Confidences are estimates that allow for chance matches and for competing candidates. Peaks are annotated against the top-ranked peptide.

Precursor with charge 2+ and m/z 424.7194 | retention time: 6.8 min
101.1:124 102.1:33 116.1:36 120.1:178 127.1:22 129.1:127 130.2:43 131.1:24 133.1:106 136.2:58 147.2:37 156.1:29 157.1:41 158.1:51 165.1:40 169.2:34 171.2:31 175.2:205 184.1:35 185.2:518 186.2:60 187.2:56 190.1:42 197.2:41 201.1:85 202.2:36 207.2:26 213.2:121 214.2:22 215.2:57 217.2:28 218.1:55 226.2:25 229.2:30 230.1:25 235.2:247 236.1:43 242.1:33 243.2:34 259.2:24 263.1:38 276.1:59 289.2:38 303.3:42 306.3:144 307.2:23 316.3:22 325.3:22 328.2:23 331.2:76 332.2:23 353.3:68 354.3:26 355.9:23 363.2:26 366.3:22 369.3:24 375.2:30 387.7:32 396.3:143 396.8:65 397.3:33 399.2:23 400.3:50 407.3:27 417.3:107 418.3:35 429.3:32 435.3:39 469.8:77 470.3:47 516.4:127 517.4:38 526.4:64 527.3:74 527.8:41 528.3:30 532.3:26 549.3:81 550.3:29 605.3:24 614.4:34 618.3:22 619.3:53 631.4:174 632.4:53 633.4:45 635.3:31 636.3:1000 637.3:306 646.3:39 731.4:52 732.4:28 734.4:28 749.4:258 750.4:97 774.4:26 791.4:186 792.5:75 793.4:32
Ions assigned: y1 = 175.2; y2 = 306.3; y3 = 435.3; y4 = 549.3; y5 = 636.3; y6 = 749.4; b2 = 213.2; y1-H2O = 157.1; y1-NH3 = 158.1; y2-NH3 = 289.2; y3-H2O = 417.3; y4-NH3 = 532.3; y5-H2O = 618.3; y5-NH3 = 619.3; y6-H2O = 731.4; b4-H2O = 396.3; a2 = 185.2; y4+i = 550.3; y5+i = 637.3; y6+i = 750.4
Shortlist:
  VLSNEMR (0.99)
PTMs: none; Chemical formula: C34H61N11O12S; Precursor error: +2.4 ppm; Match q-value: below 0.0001; Protein match: Metal dependent phosphohydrolase (Nmar_0735, A9A4E2); Protein's organism: Nitrosopumilus maritimus; Residues the ladder does not order: none

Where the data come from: The sample is from Nitrosopumilus maritimus SCM1. Digestion: trypsin. Tandem mass spectra were obtained on Orbitrap Fusion. Fragment tolerance: 0.5 m/z.